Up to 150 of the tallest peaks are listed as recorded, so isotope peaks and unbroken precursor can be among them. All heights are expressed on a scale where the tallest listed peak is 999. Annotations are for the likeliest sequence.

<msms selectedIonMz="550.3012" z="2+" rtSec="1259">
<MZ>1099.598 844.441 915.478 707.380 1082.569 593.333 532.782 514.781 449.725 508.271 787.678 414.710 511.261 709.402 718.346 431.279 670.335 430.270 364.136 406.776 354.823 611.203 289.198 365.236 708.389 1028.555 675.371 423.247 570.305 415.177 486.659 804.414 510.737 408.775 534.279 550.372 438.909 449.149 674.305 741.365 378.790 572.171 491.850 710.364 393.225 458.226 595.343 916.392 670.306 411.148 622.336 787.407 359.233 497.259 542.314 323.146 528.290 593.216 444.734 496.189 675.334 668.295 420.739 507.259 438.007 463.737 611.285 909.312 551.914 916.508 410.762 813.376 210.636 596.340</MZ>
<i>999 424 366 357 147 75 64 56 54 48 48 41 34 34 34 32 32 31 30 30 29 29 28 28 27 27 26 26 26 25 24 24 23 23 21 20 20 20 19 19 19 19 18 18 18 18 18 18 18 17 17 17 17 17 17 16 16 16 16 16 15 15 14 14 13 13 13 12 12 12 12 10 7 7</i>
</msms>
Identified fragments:
m/z 323.146: int(AHN)
m/z 359.233: y3
m/z 393.225: b4
m/z 430.270: y4
m/z 449.725: y8-NH3 2+
m/z 507.259: b5
m/z 514.781: y9 2+
m/z 593.333: y5
m/z 670.335: b6
m/z 707.380: y6
m/z 708.389: y6 13C
m/z 741.365: b7
m/z 844.441: y7
m/z 915.478: y8
m/z 1028.555: y9
m/z 1099.598: precursor
Proposed peptide: ALAHNYAALR, probability 99%
PTMs: none | Calculated mass: 1098.5934 Da | Error: -5.1 ppm | Bond coverage: 7 of 9 | Precursor neutral mass: 1098.588 Da

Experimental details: Biological source: Caulobacter vibrioides NA1000. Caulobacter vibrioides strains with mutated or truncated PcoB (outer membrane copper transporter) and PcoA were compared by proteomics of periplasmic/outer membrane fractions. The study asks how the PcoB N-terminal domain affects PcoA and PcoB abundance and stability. The sample: strain: NA1000; medium: PYE. For digestion, trypsin was used. Instrument for these spectra: timsTOF Pro.